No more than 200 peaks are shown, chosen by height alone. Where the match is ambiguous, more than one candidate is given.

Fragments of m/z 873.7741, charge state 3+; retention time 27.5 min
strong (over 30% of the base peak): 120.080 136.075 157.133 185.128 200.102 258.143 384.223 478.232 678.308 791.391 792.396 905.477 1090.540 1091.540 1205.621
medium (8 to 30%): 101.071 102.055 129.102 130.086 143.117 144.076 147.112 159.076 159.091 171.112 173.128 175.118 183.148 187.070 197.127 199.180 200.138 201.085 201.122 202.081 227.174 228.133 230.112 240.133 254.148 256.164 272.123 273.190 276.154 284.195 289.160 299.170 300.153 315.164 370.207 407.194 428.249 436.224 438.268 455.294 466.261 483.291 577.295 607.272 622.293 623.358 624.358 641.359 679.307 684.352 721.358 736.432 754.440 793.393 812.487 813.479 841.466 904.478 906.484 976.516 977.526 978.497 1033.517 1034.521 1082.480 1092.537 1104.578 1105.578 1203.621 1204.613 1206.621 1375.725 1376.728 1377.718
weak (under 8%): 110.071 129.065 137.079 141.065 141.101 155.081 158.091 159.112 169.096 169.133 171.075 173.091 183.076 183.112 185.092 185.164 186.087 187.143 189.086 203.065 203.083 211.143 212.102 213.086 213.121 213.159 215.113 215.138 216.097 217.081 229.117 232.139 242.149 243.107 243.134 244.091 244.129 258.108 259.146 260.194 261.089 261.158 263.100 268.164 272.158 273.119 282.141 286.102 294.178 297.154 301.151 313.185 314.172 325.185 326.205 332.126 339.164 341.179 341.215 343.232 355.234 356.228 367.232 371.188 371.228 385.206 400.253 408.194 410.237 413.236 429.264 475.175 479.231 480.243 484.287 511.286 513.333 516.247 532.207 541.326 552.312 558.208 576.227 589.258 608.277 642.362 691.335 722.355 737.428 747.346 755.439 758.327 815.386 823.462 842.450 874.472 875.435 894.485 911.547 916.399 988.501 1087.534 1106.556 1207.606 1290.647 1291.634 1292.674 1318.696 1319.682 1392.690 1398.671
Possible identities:
#1 AIAQVGTISANSDETVGTLIAEAMEK [almost certain, 99%]
Elemental formula: C110H187N29O42S
Mass error: -4.0 ppm
Share of listed intensity explained: 36%
Bonds covered: 15 of 25
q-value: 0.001
Neutral mass: 2618.300 Da
Residues whose order the peaks leave open: A1-I2, G6-T7, A10-T18
Peak annotations: {"101.071": "immonium Q", "102.055": "immonium E", "129.102": "y1-H2O", "130.086": "y1-NH3", "147.112": "y1", "157.133": "a2", "185.128": "b2", "254.148": "int GTI-H2O", "256.164": "b3", "258.143": "y2-H2O", "259.146": "y2-H2O M+1", "272.123": "int AEA", "272.158": "int GTI", "273.119": "int SAN", "276.154": "y2", "299.170": "int AQV", "313.185": "int IAQ", "314.172": "int IAE", "332.126": "int EAM", "356.228": "a4", "371.228": "int VGTI", "384.223": "b4", "385.206": "int IAEA", "407.194": "y3", "408.194": "y3 M+1", "455.294": "a5", "466.261": "b5-NH3", "478.232": "y4", "479.231": "y4 M+1", "483.291": "b5", "589.258": "y5-H2O", "607.272": "y5", "608.277": "y5 M+1", "641.359": "b7", "642.362": "b7 M+1", "678.308": "y6", "679.307": "y6 M+1", "736.432": "b8-H2O", "754.440": "b8", "755.439": "b8 M+1", "791.391": "y7", "792.396": "y7 M+1", "793.393": "y7 M+2", "813.479": "a9", "823.462": "b9-H2O", "841.466": "b9", "904.478": "y8", "988.501": "y9-NH3"}

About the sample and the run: Proteins were subjected to digestion with trypsin. Instrument: Q Exactive HF, HCD.